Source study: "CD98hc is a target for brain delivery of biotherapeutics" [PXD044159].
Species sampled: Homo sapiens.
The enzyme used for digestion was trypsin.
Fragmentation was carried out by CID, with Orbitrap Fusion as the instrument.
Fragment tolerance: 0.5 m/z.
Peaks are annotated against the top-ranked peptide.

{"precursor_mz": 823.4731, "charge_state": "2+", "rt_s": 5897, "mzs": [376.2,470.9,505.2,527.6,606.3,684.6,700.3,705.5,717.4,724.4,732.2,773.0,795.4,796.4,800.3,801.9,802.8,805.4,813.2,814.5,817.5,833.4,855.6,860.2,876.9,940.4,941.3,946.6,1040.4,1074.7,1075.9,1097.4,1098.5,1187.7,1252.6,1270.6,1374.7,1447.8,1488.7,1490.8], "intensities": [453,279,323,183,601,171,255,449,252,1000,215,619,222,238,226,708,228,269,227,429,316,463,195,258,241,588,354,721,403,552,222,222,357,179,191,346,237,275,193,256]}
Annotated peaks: y_1 376.2 | y_2 505.2 | y_3 606.3 | y_4 705.5 | y_5 833.4 | y_6 946.6 | y_7 1074.7 | y_8 1187.7 | y_10 1447.8 | y_10++ 724.4 | y_11++ 773.0 | b_6 700.3 | b_9 1040.4 | b_11 1270.6 | b_7-H2O 795.4 | b_7-NH3 796.4 | b_11-H2O 1252.6 | p-H2O++ 814.5 | y_7 13C 1075.9
Possible sequences:
  TPPYLQLQVTEK[+229.1629] | 99%
Elemental formula: C73[13C]4H125N16[15N]O22 | Calculated monoisotopic mass: 1644.9290 Da | Bond coverage: 10 of 11 | Protein's organism: Homo sapiens | Precursor neutral mass: 1644.932 Da | Stretches of unproven order: P3-Y4